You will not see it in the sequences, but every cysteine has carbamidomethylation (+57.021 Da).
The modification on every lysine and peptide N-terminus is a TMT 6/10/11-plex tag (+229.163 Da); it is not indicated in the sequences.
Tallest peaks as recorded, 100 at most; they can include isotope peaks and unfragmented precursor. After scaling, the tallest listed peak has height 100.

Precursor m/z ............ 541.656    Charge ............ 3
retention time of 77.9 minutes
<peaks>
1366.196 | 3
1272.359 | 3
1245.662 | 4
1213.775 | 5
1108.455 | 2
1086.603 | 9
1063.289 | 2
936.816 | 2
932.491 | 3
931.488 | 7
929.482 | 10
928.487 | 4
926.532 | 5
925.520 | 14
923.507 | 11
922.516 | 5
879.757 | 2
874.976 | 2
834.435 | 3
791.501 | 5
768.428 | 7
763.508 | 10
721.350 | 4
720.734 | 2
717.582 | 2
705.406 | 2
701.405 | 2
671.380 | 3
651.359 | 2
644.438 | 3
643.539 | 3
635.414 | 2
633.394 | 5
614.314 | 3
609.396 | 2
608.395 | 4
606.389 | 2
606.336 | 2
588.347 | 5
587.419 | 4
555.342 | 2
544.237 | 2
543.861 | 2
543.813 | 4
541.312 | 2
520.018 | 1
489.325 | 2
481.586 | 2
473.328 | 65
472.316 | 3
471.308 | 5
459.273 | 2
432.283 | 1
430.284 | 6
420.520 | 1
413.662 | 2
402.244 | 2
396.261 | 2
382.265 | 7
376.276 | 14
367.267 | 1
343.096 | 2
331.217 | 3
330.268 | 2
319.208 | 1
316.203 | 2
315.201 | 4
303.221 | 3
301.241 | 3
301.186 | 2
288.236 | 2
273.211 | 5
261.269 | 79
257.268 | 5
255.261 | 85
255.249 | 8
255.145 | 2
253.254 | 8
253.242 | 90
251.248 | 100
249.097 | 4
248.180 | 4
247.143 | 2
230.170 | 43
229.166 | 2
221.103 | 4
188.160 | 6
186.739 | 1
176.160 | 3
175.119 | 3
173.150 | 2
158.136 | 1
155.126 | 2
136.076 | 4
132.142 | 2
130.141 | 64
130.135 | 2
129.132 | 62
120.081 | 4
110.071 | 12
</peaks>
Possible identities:
- KGFPM(ox)DPK - probable, 90%
Modified residues: oxidation on M5
Calculated mass: 1621.9470 Da
Matched intensity: 30%
Bond coverage: 6 of 7
Species: Mytilus galloprovincialis
Neutral mass: 1621.946 Da
Ion assignments: imm F = 120.081, reporter ion = 129.132, reporter ion = 130.135, reporter ion = 130.141, whole tag = 230.170, y1 = 376.276, b3^2 = 396.261, y2 = 473.328, b1 = 587.419, y3 = 588.347, b2 = 644.438, a3 = 763.508, b3 = 791.501

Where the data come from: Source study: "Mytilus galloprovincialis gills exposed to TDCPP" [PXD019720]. The sample comes from Mytilus galloprovincialis. Conditions of this sample: run type: fraction series; material: gills; mixed conditions: control, solvent control (acetone) and TDCPP 10 µg/L at 7 and 28 days; extract: high pH reversed-phase peptide fraction; fraction: fraction 7. The protease here was trypsin. MS used: LTQ Orbitrap Elite.